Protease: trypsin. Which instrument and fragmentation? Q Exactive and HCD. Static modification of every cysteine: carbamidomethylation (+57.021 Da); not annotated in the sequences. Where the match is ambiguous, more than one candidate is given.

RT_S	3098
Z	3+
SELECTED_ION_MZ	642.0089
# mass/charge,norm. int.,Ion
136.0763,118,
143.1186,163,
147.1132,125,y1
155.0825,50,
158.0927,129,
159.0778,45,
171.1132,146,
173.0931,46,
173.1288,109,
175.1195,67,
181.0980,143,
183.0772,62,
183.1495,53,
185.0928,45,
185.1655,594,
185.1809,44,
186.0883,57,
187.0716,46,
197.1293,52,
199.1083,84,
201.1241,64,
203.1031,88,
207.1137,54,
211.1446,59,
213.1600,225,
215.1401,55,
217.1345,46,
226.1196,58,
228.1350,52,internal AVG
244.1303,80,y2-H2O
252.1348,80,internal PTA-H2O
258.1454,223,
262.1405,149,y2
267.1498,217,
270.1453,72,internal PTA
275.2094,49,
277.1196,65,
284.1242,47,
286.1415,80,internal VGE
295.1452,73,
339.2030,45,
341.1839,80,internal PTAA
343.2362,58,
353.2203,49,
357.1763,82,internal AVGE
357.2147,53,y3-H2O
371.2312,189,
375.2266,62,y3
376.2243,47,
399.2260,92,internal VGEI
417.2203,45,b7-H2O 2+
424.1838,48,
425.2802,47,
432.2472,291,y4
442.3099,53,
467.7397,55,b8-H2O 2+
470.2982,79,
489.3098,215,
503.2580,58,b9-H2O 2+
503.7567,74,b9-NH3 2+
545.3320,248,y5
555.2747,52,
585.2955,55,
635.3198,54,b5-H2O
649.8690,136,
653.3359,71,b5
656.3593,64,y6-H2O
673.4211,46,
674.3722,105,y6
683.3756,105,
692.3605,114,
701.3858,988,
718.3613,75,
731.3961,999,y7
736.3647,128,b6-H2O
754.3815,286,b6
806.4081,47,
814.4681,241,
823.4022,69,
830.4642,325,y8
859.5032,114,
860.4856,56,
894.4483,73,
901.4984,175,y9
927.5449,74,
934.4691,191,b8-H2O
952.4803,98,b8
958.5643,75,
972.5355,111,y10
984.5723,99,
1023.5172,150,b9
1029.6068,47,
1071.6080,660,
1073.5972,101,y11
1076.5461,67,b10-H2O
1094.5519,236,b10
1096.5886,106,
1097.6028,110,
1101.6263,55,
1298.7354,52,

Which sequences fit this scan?
#1 KFFETTPTAAVGEIGLDK [0.99]
Apparently also in the isolation window: LVSGLIPDAGTLK, charge 2, m/z 642.38; its peaks: 213.1600: b2 | 470.2982: b5 | 701.3858: y7 | 814.4681: y8 | 984.5723: y10 | 1071.6080: y11